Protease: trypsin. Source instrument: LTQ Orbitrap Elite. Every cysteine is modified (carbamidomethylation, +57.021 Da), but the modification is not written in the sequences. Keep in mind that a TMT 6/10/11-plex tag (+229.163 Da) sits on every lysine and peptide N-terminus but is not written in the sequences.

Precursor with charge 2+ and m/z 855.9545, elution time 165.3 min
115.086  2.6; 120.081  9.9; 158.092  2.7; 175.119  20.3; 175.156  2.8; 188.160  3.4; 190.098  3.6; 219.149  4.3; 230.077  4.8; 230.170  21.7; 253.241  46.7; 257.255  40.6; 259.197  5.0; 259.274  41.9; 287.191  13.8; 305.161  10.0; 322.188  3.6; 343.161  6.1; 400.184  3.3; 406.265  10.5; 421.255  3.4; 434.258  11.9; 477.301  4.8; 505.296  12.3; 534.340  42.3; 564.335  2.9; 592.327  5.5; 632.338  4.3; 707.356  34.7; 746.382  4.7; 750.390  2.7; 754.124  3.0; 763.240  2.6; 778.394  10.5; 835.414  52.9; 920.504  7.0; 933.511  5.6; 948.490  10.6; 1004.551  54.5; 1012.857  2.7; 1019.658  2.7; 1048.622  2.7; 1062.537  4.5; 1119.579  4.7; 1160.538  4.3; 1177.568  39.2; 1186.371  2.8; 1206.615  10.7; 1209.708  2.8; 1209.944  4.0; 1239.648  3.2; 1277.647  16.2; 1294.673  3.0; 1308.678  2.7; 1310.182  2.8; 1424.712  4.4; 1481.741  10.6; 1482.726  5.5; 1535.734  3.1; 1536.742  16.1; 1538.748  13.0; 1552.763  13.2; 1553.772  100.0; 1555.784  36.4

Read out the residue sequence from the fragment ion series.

Neutral mass 1709.894 Da (precursor m/z 855.9545, 2+).

Beginning at water plus a proton (19.018), read the y ions from the C-terminus:
y1 175.119: +156.101 = R
y2 322.188: +147.069 = F
y3 421.255: +99.067 = V
y4 534.340: +113.085 = L/I
y? 933.511: +399.171 = an unread stretch
y? 1004.551: +71.040 = A
y? 1119.579: +115.028 = D
y? 1206.615: +87.036 = S
y? 1277.647: +71.032 = A
y? 1424.712: +147.065 = F
What is left from the last y ion to MH+: 286.19 = G with the terminal +229.16

b series | from N-terminus | start H+ (1.007):
b1 287.191: +286.184 = G with the terminal +229.16
b2 434.258: +147.067 = F
b3 505.296: +71.038 = A
b4 592.327: +87.031 = S
b5 707.356: +115.029 = D
b6 778.394: +71.038 = A
b7 835.414: +57.020 = G
b8 948.490: +113.076 = L/I
b9 1062.537: +114.047 = N
b10 1177.568: +115.031 = D

The peptide matched here is GFASDAGINDLVFR; its mass is calculated as 1709.894 Da. The steps do not tell L from I, so the letters chosen there are not shown by the ladders.

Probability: 0.99
Fragment ions:
120.081  Imm-F
158.092  y1-NH3
175.119  y1
230.077  int ND
230.170  intact tag
259.197  a1
287.191  b1
305.161  y2-NH3
322.188  y2
343.161  int IND
400.184  int GIND
406.265  a2
421.255  y3
434.258  b2
477.301  a3
505.296  b3
534.340  y4
564.335  a4
592.327  b4
632.338  y5-NH3
707.356  b5
746.382  y6-NH3
778.394  b6
835.414  b7
920.504  a8
933.511  y8
948.490  b8
1004.551  y9
1062.537  b9
1119.579  y10
1160.538  b10-NH3
1177.568  b10
1206.615  y11
1277.647  y12
1424.712  y13